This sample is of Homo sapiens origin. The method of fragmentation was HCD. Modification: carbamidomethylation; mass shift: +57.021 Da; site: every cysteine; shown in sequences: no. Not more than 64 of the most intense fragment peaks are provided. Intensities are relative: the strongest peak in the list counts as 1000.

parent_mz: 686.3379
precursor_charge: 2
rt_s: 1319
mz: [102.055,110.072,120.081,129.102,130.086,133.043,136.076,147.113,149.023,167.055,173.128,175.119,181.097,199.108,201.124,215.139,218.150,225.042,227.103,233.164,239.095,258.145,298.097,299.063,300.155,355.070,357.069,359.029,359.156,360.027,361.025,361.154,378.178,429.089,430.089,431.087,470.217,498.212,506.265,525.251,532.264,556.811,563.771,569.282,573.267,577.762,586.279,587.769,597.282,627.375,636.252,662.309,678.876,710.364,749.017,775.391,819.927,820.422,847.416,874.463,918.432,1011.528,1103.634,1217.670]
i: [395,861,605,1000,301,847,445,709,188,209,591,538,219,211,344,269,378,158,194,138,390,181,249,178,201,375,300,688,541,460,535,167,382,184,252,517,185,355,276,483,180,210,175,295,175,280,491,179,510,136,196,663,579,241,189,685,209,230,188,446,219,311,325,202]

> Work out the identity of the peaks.
y1 +K 147.113; y2 +A 218.150; y3 +C 378.178; y4 +F 525.251; y5 +H 662.309; y6 +I 775.391; y7 +V 874.463; y8 +H 1011.528; y8++ 506.265; y9++ +C 586.279; b2 +SL 201.124; b3 +C 361.154; b4 +H 498.212; b5 +V 597.282; b6 +I 710.364; b7 +H 847.416; b9++ +FC 577.762; y1-H2O 129.102; y1-NH3 130.086; a2 173.128; a4 470.217; int(CH) 298.097; Imm-H 110.072; Imm-F 120.081; Imm-C(cam) 133.043

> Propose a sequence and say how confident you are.
SLCHVIHFCAK
How sure: high, 99%

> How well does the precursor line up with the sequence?
The error is +1.8 ppm, given a calculated m/z of 686.3366.

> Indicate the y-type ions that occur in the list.
y1, y2, y3, y4, y5, y6, y7, y8 and y9.